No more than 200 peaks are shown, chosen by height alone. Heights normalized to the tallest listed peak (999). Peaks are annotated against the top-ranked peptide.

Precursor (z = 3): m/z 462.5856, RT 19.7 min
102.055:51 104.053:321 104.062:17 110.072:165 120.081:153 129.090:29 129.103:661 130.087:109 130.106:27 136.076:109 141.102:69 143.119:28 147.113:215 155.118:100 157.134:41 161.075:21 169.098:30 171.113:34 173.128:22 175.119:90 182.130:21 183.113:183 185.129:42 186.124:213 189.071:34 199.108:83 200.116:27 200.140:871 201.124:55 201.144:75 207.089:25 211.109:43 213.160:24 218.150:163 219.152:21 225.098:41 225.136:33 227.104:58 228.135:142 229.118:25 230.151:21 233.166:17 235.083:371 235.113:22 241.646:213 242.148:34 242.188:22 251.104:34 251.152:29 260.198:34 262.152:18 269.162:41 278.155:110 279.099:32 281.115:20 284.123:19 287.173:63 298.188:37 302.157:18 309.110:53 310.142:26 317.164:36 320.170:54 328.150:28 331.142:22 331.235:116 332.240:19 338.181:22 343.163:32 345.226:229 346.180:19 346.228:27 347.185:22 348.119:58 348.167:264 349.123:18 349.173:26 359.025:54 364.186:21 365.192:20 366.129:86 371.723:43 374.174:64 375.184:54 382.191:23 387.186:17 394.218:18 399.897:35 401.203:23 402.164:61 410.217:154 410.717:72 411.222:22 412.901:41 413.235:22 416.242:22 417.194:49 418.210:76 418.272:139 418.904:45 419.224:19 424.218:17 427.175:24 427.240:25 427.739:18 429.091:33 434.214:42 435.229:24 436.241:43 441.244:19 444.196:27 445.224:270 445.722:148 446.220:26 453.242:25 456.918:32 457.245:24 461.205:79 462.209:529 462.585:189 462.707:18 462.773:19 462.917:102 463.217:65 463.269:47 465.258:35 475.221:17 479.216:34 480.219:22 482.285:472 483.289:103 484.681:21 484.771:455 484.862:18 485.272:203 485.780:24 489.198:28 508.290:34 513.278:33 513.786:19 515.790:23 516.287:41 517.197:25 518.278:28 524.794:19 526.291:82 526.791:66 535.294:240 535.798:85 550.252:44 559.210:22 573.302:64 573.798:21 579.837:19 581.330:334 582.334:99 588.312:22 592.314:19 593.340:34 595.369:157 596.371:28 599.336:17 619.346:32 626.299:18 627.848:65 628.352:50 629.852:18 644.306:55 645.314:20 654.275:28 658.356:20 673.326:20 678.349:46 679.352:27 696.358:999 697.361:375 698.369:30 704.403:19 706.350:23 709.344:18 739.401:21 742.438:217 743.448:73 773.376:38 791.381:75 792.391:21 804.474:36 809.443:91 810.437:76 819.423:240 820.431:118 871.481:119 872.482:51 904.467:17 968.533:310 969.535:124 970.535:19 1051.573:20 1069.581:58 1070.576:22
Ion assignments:
m/z 102.055: immonium E
m/z 104.053: immonium M
m/z 110.072: immonium H
m/z 120.081: immonium F
m/z 161.075: a2
m/z 175.119: y1
m/z 189.071: b2
m/z 241.646: y4(2+)
m/z 242.148: y4(2+) iso1
m/z 269.162: internal-GKT-18
m/z 287.173: internal-GKT
m/z 298.188: y5(2+)
m/z 310.142: internal-TPE-18
m/z 317.164: b3
m/z 328.150: internal-TPE
m/z 345.226: y3
m/z 346.228: y3 iso1
m/z 371.723: y6(2+)
m/z 374.174: internal-PEF
m/z 387.186: b7-18(2+)
m/z 399.897: y10(3+)
m/z 418.210: b4
m/z 418.904: y11(3+)
m/z 427.240: y7-18(2+)
m/z 427.739: y7-18(2+) iso1
m/z 436.241: y7(2+)
m/z 462.585: precursor(3+)
m/z 462.917: precursor(3+) iso1
m/z 465.258: y4-17
m/z 475.221: internal-TPEF
m/z 482.285: y4
m/z 483.289: y4 iso1
m/z 484.771: y8(2+)
m/z 485.272: y8(2+) iso1
m/z 526.291: y9-18(2+)
m/z 526.791: y9-18(2+) iso1
m/z 535.294: y9(2+)
m/z 535.798: y9(2+) iso1
m/z 595.369: y5
m/z 596.371: y5 iso1
m/z 599.336: y10(2+)
m/z 619.346: y11-17(2+)
m/z 626.299: b6-18
m/z 627.848: y11(2+)
m/z 628.352: y11(2+) iso1
m/z 644.306: b6
m/z 645.314: b6 iso1
m/z 742.438: y6
m/z 743.448: y6 iso1
m/z 791.381: b7
m/z 871.481: y7
m/z 872.482: y7 iso1
m/z 904.467: b8
m/z 968.533: y8
m/z 969.535: y8 iso1
m/z 970.535: y8 iso2
m/z 1051.573: y9-18
m/z 1069.581: y9
m/z 1070.576: y9 iso1
Putative IDs:
1) MGKTPEFIHGLR, almost certain
Formula: C62H100N18O16S
Calculated monoisotopic mass: 1384.7285 Da
Explained intensity: 34%
Backbone bonds with an ion: 10 of 11
From protein: Acetylglutamate kinase (argB, Q6M154)
Neutral mass: 1384.735 Da
Looks chimeric with: NLDYSLAK/2 at m/z 462.25, with y1 147.113, y2 218.150, b2 228.135, y3 331.235, b3 343.163, y5 581.330, y6 696.358, y7 809.443

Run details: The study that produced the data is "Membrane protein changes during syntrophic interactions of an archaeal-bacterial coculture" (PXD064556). The study covers Nitratidesulfovibrio vulgaris str. Hildenborough and Methanococcus maripaludis S2. Conditions of this sample: treatment: monoculture; material: whole cells; medium: CCMA medium, anaerobic, 37 °C; time: stationary phase. Cleaved with trypsin. Fragmentation was carried out by HCD, with Orbitrap Exploris 480 as the instrument.